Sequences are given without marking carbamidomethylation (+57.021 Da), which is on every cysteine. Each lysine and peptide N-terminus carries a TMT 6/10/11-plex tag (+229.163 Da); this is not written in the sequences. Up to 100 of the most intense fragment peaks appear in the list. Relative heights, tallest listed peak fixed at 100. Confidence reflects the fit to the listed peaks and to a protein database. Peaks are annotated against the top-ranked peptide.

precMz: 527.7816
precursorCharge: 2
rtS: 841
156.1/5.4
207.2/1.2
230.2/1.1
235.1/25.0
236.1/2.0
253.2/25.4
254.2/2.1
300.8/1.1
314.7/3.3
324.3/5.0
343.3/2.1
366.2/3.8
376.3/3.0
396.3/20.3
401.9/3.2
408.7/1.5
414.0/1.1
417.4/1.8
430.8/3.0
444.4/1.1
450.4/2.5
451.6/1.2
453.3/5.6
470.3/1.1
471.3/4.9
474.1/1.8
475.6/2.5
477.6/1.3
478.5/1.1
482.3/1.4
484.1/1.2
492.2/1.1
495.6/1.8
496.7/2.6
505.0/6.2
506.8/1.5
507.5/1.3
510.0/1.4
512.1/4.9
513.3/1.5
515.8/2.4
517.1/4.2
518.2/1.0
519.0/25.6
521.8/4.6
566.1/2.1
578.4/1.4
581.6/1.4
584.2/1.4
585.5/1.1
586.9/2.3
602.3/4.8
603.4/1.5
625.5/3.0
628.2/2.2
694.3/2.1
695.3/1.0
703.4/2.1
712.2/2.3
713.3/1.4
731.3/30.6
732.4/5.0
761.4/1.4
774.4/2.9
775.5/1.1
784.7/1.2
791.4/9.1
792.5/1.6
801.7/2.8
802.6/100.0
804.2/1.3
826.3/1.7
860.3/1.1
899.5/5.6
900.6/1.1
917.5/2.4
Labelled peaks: 802.6 [b5], 731.3 [b4], 519.0 [prec-H2O++], 253.2 [y2], 235.1 [y2-H2O], 899.5 [b6], 156.1 [y1], 732.4 [b4 isotope], 324.3 [y3], 471.3 [b2], 602.3 [b3], 712.2 [y6], 343.3 [b1], 694.3 [y6-H2O], 703.4 [a4], 603.4 [b3 isotope], 900.6 [b6 isotope]
Best hit: LQMEAPH
Confidence: 99%
Next best: -
Formula: C43[13C]4H76N11[15N]O13S; Precursor mass error: +0.6 ppm; Matched intensity: 63%; Bonds covered: 6 of 6; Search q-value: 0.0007; Source protein: Eukaryotic initiation factor 4A-I (EIF4A1, P60842); Protein positions: 147-153; Measured neutral mass: 1053.549 Da; Cleavage: one end was not made by the enzyme; Order taken from the database: none

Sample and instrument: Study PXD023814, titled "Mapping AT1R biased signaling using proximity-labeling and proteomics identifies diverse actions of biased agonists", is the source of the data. Source species: Homo sapiens. The sample: material: cells (streptavidin-enriched proximity-labeled proteins); genotype: doxycycline-inducible AT1R-APEX overexpression; extract: biotin-streptavidin enrichment; method: TMT multiplexed labeling, Orbitrap. The protein sample was treated with trypsin for digestion. Peptide fragmentation: CID. Low-resolution MS/MS; allow 0.5 m/z on fragment masses.